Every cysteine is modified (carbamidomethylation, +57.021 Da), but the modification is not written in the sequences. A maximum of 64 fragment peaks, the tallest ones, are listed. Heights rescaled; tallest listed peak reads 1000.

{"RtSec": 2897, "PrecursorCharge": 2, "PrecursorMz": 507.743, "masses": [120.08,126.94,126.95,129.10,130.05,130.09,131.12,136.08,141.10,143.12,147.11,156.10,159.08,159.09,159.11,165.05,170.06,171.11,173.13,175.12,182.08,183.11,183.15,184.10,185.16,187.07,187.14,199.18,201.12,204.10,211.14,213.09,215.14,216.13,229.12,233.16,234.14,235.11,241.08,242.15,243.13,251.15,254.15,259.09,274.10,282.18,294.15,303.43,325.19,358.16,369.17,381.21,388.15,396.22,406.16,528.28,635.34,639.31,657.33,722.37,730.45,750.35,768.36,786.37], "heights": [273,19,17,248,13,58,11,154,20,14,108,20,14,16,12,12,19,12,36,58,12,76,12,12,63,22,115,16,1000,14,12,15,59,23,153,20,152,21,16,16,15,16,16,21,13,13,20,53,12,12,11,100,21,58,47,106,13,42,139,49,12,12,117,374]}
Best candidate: DLEEFFSK - confident, 99%
PTMs: none
Elemental formula: C47H67N9O16
Monoisotopic mass: 1013.4706 Da
Matched intensity: 73%
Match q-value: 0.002
Source protein: RNA-binding protein 39 (RBM39, A0A2B4ST54)
Protein's organism: Stylophora pistillata
Measured neutral mass: 1013.471 Da
Annotation: 120.08: F immonium; 129.10: y1-H2O; 130.09: y1-NH3; 147.11: y1; 201.12: a2; 215.14: int LE-CO; 216.13: y2-H2O; 229.12: b2; 234.14: y2; 235.11: int FS; 241.08: int EE-H2O; 243.13: int LE; 259.09: int EE; 358.16: b3; 381.21: y3; 388.15: int EEF-H2O; 406.16: int EEF; 528.28: y4; 639.31: y5-H2O; 657.33: y5; 768.36: y6-H2O; 786.37: y6

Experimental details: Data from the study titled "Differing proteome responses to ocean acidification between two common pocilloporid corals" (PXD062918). Species: Stylophora pistillata. Recorded for this sample: material: whole body tissue; treatment: seawater pCO2 ~940 ppm; time: 62 days; medium: seawater at 28 C; method: Q Exactive HF, label-free. Proteins were proteolysed with trypsin. Peptides were fragmented with HCD.